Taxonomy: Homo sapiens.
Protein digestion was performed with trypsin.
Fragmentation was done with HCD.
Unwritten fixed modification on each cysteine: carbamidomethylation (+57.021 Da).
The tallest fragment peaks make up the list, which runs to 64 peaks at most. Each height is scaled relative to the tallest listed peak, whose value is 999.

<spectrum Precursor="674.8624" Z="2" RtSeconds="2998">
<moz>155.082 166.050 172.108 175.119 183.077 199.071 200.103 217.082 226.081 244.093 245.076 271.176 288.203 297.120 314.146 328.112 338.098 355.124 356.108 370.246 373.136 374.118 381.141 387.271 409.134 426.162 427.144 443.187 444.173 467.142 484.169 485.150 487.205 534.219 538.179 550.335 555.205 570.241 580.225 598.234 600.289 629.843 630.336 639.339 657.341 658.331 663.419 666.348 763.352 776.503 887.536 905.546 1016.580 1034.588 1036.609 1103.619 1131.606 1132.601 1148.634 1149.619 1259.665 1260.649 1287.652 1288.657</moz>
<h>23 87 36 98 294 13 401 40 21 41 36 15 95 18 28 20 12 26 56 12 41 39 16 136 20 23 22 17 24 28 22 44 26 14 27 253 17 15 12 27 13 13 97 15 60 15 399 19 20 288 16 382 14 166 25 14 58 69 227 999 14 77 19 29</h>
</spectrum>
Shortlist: {"AQN(+0.98)EEILYVLR": "98%"}
Elemental formula: C60H97N15O20; Calculated mass: 1347.7034 Da; Error: +5.0 ppm; Intensity explained: 83%; Cleavages seen: 10 of 10; Protein: UDP-glucose:glycoprotein glucosyltransferase 2 (UGGT2, Q9NYU1); Protein's organism: Homo sapiens; Observed mass: 1347.710 Da
Interpreted peaks: [(172.108, "a2"), (175.119, "y1"), (183.077, "b2-NH3"), (200.103, "b2"), (217.082, "int N(+0.98)E-CO"), (244.093, "int QN(+0.98)"), (245.076, "int N(+0.98)E"), (271.176, "y2-NH3"), (288.203, "y2"), (297.120, "b3-H2O"), (355.124, "int QN(+0.98)E-H2O"), (356.108, "int N(+0.98)EE-H2O"), (370.246, "y3-NH3"), (373.136, "int QN(+0.98)E"), (374.118, "int N(+0.98)EE"), (387.271, "y3"), (426.162, "b4-H2O"), (427.144, "b4-NH3"), (444.173, "b4"), (487.205, "int N(+0.98)EEI"), (550.335, "y4"), (555.205, "b5-H2O"), (630.336, "y10-H2O(2+)"), (639.339, "y10(2+)"), (663.419, "y5"), (666.348, "precursor-NH3(2+)"), (776.503, "y6"), (887.536, "y7-H2O"), (905.546, "y7"), (1016.580, "y8-H2O"), (1034.588, "y8"), (1131.606, "y9-H2O"), (1132.601, "y9-H2O+i"), (1149.619, "y9"), (1259.665, "y10-H2O"), (1260.649, "y10-NH3")]